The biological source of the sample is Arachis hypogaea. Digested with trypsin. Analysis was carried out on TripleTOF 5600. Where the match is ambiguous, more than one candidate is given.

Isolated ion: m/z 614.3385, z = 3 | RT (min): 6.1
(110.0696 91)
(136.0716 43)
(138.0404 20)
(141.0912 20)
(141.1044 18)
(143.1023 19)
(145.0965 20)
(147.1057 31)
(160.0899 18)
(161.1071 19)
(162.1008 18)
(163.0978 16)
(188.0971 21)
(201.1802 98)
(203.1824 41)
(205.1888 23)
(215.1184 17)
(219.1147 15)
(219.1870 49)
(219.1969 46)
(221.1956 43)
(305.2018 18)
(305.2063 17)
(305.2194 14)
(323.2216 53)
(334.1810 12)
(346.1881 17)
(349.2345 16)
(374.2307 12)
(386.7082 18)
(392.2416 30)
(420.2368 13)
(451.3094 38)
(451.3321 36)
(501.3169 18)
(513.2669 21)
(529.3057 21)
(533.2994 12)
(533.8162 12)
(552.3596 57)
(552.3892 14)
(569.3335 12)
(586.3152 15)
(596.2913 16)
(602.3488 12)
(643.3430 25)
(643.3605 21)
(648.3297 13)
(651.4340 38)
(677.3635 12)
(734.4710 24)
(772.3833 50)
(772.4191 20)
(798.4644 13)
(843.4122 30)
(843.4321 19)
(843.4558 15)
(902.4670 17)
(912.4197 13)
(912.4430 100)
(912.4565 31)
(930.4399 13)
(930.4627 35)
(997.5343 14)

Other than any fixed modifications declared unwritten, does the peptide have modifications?
Yes, as follows: an iTRAQ 8-plex tag on the N-terminus, oxidation on M9 and an iTRAQ 8-plex tag on K12.

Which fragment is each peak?
y1+ at 451.31, y2+ at 552.36, y3+ at 651.43, y4+ at 798.46, b1+ at 392.24, b2+ at 529.31, b3+ at 586.32, b4+ at 643.34, b5+ at 772.38, b6+ at 843.43, b7+ at 930.46, y4-CH4SO+ at 734.47, y10-NH3++ at 648.33, b7-H2O+ at 912.44, b8-H2O++ at 513.27, a2+ at 501.32, imm H at 110.07

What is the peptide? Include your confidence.
(itraq8)-SHGGEASIM(ox)VTK(itraq8) (prob. 99%)